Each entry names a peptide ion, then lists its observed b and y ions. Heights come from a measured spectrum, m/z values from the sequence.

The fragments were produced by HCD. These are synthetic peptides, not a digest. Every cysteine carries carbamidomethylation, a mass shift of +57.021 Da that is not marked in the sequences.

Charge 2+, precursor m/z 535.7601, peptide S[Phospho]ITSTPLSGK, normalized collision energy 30
147.11 20 "y1+"
204.13 28 "y2+"
281.09 10 "b2+"
291.17 40 "y3+"
382.14 10 "b3+"
404.25 5 "y4+"
501.30 79 "y5+"
602.35 40 "y6+"
689.38 45 "y7+"
790.43 100 "y8+"

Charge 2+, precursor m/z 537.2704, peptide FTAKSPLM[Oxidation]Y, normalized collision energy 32
182.08 68 "y1+"
249.12 70 "b2+"
316.67 33 "b6++"
320.16 3 "b3+"
329.12 80 "y2+"
373.22 13 "b7++"
442.20 7 "y3+"
446.73 17 "b8++"
448.26 18 "b4+"
535.29 34 "b5+"
539.25 78 "y4+"
626.29 35 "y5+"
632.34 17 "b6+"
745.42 100 "b7+"
754.38 23 "y6+"
825.42 79 "y7+"
892.46 11 "b8+"
926.47 31 "y8+"

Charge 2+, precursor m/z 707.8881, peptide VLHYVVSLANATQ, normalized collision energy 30
147.08 100 "y1+"
213.16 2 "b2+"
248.12 76 "y2+"
319.16 6 "y3+"
350.22 29 "b3+"
433.20 4 "y4+"
456.27 7 "b8++"
491.79 10 "b9++"
504.24 3 "y5+"
513.28 25 "b4+"
548.81 8 "b10++"
584.33 17 "b11++"
612.35 36 "b5+"
634.85 4 "b12++"
711.42 30 "b6+"
798.45 20 "b7+"
911.53 13 "b8+"
982.57 30 "b9+"
1096.61 10 "b10+"
1167.65 16 "b11+"

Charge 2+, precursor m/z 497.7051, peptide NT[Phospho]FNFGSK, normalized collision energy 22
147.11 10 "y1+"
234.14 8 "y2+"
291.17 27 "y3+"
296.06 34 "b2+"
350.18 8 "y6++"
438.23 25 "y4+"
443.13 3 "b3+"
552.28 64 "y5+"
557.18 5 "b4+"
699.35 100 "y6+"
704.24 3 "b5+"
880.36 8 "y7+"

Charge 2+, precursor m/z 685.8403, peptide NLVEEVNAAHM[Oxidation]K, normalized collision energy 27
147.11 3 "y1+"
228.13 98 "b2+"
294.15 16 "y2+"
327.20 74 "b3+"
431.21 22 "y3+"
456.25 14 "b4+"
458.22 3 "y8++"
502.24 15 "y4+"
522.74 11 "y9++"
572.28 67 "y10++"
573.28 12 "y5+"
585.29 14 "b5+"
628.82 13 "y11++"
684.36 8 "b6+"
687.32 35 "y6+"
786.39 27 "y7+"
798.40 2 "b7+"
869.44 5 "b8+"
915.44 36 "y8+"
940.47 3 "b9+"
1044.48 100 "y9+"
1077.53 7 "b10+"
1143.55 60 "y10+"
1224.57 3 "b11+"

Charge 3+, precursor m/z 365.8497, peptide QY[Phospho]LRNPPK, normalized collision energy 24
147.11 36 "y1+"
171.11 33 "y3++"
244.17 58 "y2+"
306.18 33 "y5++"
321.14 4 "b4++"
341.22 100 "y3+"
362.73 59 "y6++"
372.10 4 "b2+"
378.17 18 "b5++"
426.69 13 "b6++"
455.26 8 "y4+"
475.22 48 "b7++"
484.24 64 "y7++"
641.28 10 "b4+"
755.32 8 "b5+"

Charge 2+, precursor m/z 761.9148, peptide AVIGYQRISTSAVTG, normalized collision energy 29
171.11 49 "b2+"
177.09 92 "y2+"
276.16 16 "y3+"
284.20 18 "b3+"
341.22 15 "b4+"
347.19 2 "y4+"
394.72 3 "b7++"
434.22 1 "y5+"
451.27 5 "b8++"
504.28 7 "b5+"
535.27 2 "y6+"
545.31 6 "b10++"
588.82 19 "b11++"
624.34 13 "b12++"
673.88 3 "b13++"
724.40 22 "b14++"
726.40 4 "y14++"
788.44 15 "b7+"
891.49 6 "y9+"
901.53 23 "b8+"
988.56 19 "b9+"
1019.55 12 "y10+"
1089.61 15 "b10+"
1176.64 26 "b11+"
1182.61 9 "y11+"
1239.63 30 "y12+"
1247.67 100 "b12+"
1346.74 54 "b13+"
1352.72 11 "y13+"

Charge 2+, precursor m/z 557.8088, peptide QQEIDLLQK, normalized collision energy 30
147.11 34 "y1+"
257.12 11 "b2+"
275.17 40 "y2+"
365.23 1 "y6++"
386.17 4 "b3+"
388.26 36 "y3+"
501.34 41 "y4+"
614.28 1 "b5+"
616.37 100 "y5+"
727.36 4 "b6+"
729.45 45 "y6+"
858.49 62 "y7+"
968.50 3 "b8+"
986.55 5 "y8+"

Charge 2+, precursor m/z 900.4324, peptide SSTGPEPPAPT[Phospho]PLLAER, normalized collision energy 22
175.12 4 "y1+"
304.16 3 "y2+"
375.20 14 "y3+"
488.28 5 "y4+"
559.24 41 "b6+"
621.32 100 "y11++"
656.29 3 "b7+"
698.42 19 "y6+"
734.37 28 "y13++"
762.88 25 "y14++"
813.40 31 "y15++"
824.38 30 "b9+"
976.49 36 "y8+"
1047.52 3 "y9+"
1102.45 7 "b11+"
1144.58 11 "y10+"
1241.63 68 "y11+"
1312.58 4 "b13+"
1425.67 6 "b14+"
1467.72 4 "y13+"

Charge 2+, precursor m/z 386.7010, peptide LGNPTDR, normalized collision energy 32
171.11 23 "b2+"
175.12 33 "y1+"
244.63 29 "y4++"
285.16 7 "b3+"
290.15 3 "y2+"
391.19 12 "y3+"
488.25 100 "y4+"
602.29 22 "y5+"
659.31 70 "y6+"

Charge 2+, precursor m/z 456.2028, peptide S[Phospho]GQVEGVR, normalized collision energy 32
175.12 19 "y1+"
274.19 3 "y2+"
331.21 26 "y3+"
353.09 8 "b3+"
460.25 47 "y4+"
559.32 100 "y5+"
687.38 1 "y6+"
744.40 5 "y7+"

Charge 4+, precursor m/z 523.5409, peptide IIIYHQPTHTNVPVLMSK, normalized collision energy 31
147.11 18 "y1+"
227.18 57 "b2+"
234.14 44 "y2+"
320.69 2 "b5++"
337.70 29 "y6++"
340.26 4 "b3+"
365.19 31 "y3+"
440.23 4 "b11+++"
473.26 1 "b12+++"
478.27 41 "y4+"
530.28 39 "y14+++"
552.30 3 "b9++"
563.31 10 "y10++"
577.34 15 "y5+"
584.63 29 "y15+++"
602.83 3 "b10++"
613.83 2 "y11++"
622.33 63 "y16+++"
659.85 26 "b11++"
660.02 36 "y17+++"
662.36 28 "y12++"
674.39 100 "y6+"
709.38 31 "b12++"
726.39 7 "y13++"
757.91 2 "b13++"
768.44 4 "b6+"
773.46 8 "y7+"
794.92 27 "y14++"
807.44 7 "b14++"
876.45 19 "y15++"
887.50 14 "y8+"
988.55 11 "y9+"
989.53 6 "y17++"
1125.61 2 "y10+"
1323.71 9 "y12+"

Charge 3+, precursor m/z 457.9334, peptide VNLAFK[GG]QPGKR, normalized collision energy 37
175.12 25 "y1+"
214.12 30 "b2+"
229.15 2 "y4++"
303.21 2 "y2+"
327.20 3 "b3+"
360.24 8 "y3+"
414.25 8 "y6++"
457.29 100 "y4+"
487.78 14 "y7++"
523.30 8 "y8++"
579.84 3 "y9++"
585.35 43 "y5+"
827.48 30 "y6+"
974.55 22 "y7+"
1045.59 18 "y8+"

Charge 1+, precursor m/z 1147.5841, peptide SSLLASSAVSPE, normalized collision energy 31
245.11 100 "y2+"
288.16 64 "b3+"
332.15 56 "y3+"
401.24 58 "b4+"
472.28 91 "b5+"
559.31 41 "b6+"
646.34 33 "b7+"
717.38 45 "b8+"
816.45 21 "b9+"
903.48 25 "b10+"